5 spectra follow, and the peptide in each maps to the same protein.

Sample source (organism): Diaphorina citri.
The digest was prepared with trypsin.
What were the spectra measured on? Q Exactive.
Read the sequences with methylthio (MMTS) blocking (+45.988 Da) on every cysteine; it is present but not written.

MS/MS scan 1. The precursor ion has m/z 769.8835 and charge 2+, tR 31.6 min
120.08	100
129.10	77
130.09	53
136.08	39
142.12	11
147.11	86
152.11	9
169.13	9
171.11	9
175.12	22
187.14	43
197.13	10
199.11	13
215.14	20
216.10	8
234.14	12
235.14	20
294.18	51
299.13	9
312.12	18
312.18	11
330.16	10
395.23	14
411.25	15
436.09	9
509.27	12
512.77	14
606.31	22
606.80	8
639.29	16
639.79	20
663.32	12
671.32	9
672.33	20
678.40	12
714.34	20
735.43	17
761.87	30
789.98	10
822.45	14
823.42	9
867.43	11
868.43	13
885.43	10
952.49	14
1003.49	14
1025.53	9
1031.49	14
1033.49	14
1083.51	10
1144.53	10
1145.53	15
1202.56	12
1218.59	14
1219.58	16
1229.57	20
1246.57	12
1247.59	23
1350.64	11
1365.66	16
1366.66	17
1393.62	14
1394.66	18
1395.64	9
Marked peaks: 120.08 F immonium, 129.10 y1-H2O, 130.09 y1-NH3, 147.11 y1, 187.14 a2, 197.13 b2-H2O, 215.14 b2, 294.18 y2, 330.16 b3, 395.23 y3, 509.27 y4, 672.33 b6, 867.43 y7, 1144.53 b10
Hits:
1) LTDADRPNFNTFK (99%)

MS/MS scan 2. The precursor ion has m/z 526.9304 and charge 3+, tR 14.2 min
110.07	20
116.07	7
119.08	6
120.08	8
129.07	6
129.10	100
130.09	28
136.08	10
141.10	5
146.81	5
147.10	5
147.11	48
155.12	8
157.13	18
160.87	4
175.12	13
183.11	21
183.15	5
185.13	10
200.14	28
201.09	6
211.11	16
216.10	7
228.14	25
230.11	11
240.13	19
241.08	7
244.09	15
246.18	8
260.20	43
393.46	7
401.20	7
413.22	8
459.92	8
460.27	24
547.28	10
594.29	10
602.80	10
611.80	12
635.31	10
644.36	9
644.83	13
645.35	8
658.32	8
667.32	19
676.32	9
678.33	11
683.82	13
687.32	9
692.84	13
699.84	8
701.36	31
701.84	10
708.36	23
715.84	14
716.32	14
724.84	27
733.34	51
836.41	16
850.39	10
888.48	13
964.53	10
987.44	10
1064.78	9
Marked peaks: 129.10 y1-H2O, 130.09 y1-NH3, 147.11 y1, 200.14 a2, 201.09 internal AE, 211.11 b2-NH3, 216.10 internal NE-CO, 228.14 b2, 230.11 internal QT, 244.09 internal NE, 260.20 y2, 460.27 y4, 547.28 y9^2, 602.80 y10-H2O^2, 611.80 y10^2, 667.32 y11-H2O^2, 676.32 y11^2, 708.36 y6, 724.84 y12-NH3^2, 733.34 y12^2, 836.41 y7, 964.53 y8
Hits:
1) INEEEKQTM[+15.9949]AEIK (99%)

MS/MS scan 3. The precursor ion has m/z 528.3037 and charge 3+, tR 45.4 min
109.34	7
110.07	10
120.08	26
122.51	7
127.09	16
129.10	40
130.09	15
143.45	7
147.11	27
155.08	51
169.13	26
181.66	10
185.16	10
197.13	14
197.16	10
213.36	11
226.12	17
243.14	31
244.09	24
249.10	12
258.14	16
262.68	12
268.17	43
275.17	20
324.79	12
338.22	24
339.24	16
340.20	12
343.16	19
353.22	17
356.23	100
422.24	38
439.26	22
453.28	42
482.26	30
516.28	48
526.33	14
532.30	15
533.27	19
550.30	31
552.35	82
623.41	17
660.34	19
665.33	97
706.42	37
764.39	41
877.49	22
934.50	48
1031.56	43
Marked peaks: 120.08 F immonium, 127.09 internal PG-CO, 129.10 y1-H2O, 130.09 y1-NH3, 147.11 y1, 155.08 internal PG, 169.13 internal PV-CO, 197.13 internal PV, 226.12 b2-NH3, 243.14 b2, 244.09 internal DQ, 258.14 y2-NH3, 268.17 b5-NH3^2, 275.17 y2, 338.22 b3-H2O, 339.24 internal KIP, 343.16 internal VDQ, 356.23 b3, 422.24 y3, 453.28 b4, 482.26 internal PGLVD, 516.28 y9^2, 533.27 y4-NH3, 550.30 y4, 552.35 b5, 665.33 y5, 706.42 b7, 764.39 y6, 877.49 y7, 934.50 y8, 1031.56 y9
Hits:
1) NKIPVPGLVDQFQK (99%)

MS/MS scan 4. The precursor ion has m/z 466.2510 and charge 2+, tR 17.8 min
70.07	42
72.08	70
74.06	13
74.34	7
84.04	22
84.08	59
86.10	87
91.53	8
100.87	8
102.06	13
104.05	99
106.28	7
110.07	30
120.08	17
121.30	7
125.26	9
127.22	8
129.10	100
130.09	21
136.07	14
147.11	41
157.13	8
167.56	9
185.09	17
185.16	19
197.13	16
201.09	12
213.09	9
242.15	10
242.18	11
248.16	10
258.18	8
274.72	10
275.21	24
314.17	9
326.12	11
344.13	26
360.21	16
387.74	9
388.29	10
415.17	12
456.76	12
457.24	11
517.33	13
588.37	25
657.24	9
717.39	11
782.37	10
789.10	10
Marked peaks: 74.06 T immonium, 84.04 a1, 84.08 K-NH3 immonium, 86.10 L/I immonium, 102.06 E immonium, 104.05 M immonium, 129.10 y1-H2O, 130.09 y1-NH3, 147.11 y1, 185.09 a2, 201.09 internal AE, 213.09 b2, 242.18 internal IK, 258.18 y2-NH3, 275.21 y2, 314.17 internal AEI, 326.12 b3-H2O, 344.13 b3, 360.21 y6^2, 388.29 y3, 415.17 b4, 457.24 precursor-H2O^2, 517.33 y4, 588.37 y5
Hits:
1) [-17.0265]-QTMAEIKK (99%)

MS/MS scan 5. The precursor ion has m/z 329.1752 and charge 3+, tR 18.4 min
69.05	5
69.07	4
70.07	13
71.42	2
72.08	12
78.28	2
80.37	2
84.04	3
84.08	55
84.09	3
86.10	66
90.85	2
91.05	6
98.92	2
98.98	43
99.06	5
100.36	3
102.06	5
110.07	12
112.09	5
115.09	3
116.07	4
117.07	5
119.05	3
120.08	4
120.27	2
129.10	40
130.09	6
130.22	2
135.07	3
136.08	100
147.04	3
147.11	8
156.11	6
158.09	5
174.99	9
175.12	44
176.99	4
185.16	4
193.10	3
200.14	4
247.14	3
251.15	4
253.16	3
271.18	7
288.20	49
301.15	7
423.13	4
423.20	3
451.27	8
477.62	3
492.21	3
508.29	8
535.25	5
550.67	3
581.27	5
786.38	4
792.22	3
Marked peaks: 84.08 K-NH3 immonium, 86.10 L/I immonium, 112.09 R-NH3 immonium, 136.08 Y immonium, 158.09 y1-NH3, 175.12 y1, 200.14 b2, 271.18 y2-NH3, 288.20 y2, 451.27 y3, 508.29 y4, 535.25 b5, 786.38 y6
Hits:
1) AKYDGYLR (98%)

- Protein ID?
  ATP synthase subunit d, mitochondrial (LOC103510015, Q0PXU6).

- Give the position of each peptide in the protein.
  LTDADRPNFNTFK (20-32), AKYDGYLR (33-40), NKIPVPGLVDQFQK (59-72), INEEEKQTMAEIK (90-102), QTMAEIKK (96-103).

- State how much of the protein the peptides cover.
  The sequence coverage is 49 of 181 residues, equal to 27%.